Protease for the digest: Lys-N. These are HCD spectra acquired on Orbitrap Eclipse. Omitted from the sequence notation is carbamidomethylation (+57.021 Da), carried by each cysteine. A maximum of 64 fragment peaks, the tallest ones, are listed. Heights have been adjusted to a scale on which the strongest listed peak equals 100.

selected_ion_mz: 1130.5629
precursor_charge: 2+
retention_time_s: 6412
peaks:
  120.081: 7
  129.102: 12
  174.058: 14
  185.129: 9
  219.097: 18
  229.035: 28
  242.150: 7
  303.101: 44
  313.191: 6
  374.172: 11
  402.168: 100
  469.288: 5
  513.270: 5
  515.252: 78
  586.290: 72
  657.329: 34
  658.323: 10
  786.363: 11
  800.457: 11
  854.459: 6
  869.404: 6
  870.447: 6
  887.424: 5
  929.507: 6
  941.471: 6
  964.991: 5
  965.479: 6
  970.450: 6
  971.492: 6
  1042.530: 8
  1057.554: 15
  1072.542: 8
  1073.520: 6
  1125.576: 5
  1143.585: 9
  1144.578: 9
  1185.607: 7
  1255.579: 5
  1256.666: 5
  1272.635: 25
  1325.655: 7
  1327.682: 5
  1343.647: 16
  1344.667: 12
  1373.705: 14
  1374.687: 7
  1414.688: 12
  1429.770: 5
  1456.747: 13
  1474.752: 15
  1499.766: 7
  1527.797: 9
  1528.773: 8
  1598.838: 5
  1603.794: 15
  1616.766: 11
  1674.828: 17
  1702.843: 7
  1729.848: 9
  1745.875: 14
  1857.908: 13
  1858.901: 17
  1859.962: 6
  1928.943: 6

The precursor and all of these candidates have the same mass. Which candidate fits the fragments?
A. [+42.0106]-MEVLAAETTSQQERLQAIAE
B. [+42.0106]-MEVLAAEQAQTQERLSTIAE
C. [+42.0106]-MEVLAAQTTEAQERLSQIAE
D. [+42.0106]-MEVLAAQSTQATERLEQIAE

Candidate A, [+42.0106]-MEVLAAETTSQQERLQAIAE.

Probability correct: 0.99
Marked peaks:
ion	m/z
y2	219.10
y7	800.46
y8	929.51
y9	1057.55
y10	1185.61
y11	1272.64
y12	1373.71
y13	1474.75
y14	1603.79
y15	1674.83
y16	1745.88
b1	174.06
b2	303.10
b3	402.17
b4	515.25
b5	586.29
b6	657.33
b7	786.36
b8	887.42
b14	1616.77
b15	1729.85
b16	1857.91
b17	1928.94
b17²⁺	964.99
y5-H2O	513.27
y13-H2O	1456.75
b8-H2O	869.40
b9-H2O	970.45
a3	374.17
internal-LA	185.13
internal-LQ	242.15
internal-RLQA	469.29
b16 13C	1858.90